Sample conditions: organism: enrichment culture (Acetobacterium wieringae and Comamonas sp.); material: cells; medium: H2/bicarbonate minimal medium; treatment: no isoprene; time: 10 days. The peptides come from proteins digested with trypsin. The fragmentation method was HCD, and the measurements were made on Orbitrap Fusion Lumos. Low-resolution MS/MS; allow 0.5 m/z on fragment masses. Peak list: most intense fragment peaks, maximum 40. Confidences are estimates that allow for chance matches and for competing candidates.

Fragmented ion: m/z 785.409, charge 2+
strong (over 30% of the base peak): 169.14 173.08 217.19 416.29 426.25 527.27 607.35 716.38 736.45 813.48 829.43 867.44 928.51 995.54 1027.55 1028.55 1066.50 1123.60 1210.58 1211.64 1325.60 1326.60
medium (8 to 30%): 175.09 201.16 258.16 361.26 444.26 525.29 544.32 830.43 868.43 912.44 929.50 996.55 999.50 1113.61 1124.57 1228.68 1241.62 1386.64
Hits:
1. SLGADVVVIGDQPDGK, high, 99%
Elemental formula: C67H112N18O25; Residues the ladder does not order: S1-L2, G10-D11, P13-K16
Fragment annotation: {"a2": 173.08, "b2": 201.16, "b3": 258.16, "y4": 416.29, "b5-H2O": 426.25, "b5": 444.26, "b6-H2O": 525.29, "y5-NH3": 527.27, "y5": 544.32, "y7": 716.38, "y8": 829.43, "y8 13C": 830.43, "y9": 928.51, "y9 13C": 929.50, "y10": 1027.55, "y10 13C": 1028.55, "y12": 1241.62}